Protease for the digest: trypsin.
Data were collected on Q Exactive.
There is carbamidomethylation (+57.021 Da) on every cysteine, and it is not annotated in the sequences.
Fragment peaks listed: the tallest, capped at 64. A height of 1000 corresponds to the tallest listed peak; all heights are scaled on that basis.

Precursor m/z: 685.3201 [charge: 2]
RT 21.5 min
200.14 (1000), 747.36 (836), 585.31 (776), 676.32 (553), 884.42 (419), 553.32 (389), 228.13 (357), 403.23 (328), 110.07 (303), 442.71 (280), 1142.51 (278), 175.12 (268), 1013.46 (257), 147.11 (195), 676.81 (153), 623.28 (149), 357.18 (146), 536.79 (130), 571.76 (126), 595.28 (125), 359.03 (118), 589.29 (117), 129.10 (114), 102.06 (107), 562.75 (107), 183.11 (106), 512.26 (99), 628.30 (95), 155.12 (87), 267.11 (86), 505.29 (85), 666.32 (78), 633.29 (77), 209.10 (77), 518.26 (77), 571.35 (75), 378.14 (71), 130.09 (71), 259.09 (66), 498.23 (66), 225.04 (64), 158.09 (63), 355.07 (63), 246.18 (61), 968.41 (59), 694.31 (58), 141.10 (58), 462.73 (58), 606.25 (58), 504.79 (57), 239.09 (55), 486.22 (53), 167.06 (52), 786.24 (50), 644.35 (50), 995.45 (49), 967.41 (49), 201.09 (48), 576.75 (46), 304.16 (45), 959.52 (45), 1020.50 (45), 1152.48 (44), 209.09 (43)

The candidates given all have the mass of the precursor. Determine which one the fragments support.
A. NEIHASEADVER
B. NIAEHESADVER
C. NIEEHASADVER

The answer is C, NIEEHASADVER.

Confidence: firm, 99%
Ions assigned: imm. E 102.06, imm. H 110.07, y1-NH3 158.09, y1 175.12, a2 200.14, internal-HA 209.10, b2 228.13, internal-EE 259.09, internal-EH 267.11, y2 304.16, b3 357.18, y3 403.23, y8++ 442.71, b4 486.22, y9-H2O++ 498.23, y4 518.26, y10-H2O++ 562.75, y10++ 571.76, y5 589.29, a5 595.28, b5-NH3 606.25, b5 623.28, y11++ 628.30, a6 666.32, y6 676.32, precursor-NH3++ 676.81, b6 694.31, y7 747.36, y8 884.42, b9 967.41, b9 isotope 968.41, y9-H2O 995.45, y9 1013.46, y10 1142.51